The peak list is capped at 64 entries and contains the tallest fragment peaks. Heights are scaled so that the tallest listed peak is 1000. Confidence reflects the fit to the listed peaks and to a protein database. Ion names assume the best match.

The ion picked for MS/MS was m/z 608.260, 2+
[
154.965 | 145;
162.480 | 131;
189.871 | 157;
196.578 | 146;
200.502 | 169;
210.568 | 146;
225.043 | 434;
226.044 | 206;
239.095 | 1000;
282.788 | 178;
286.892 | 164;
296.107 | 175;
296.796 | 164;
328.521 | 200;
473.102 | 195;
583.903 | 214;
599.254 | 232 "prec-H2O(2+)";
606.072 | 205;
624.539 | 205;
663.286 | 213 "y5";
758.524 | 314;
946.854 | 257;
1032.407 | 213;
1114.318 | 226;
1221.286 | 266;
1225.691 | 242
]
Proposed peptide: QAHSEEEEEK 60%
Precursor neutral mass: 1214.505 Da

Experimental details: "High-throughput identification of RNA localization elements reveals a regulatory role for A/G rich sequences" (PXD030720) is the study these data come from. Biological source: Mus musculus. The sample: material: RNA pull-down eluate from differentiated neuronal cell lysate; extract: desthiobiotinylated RNA affinity purification. The protein sample was treated with trypsin for digestion. Instrument of acquisition: Q Exactive HF. Multiply charged fragments may be listed at their singly charged m/z, since the data were charge-deconvoluted.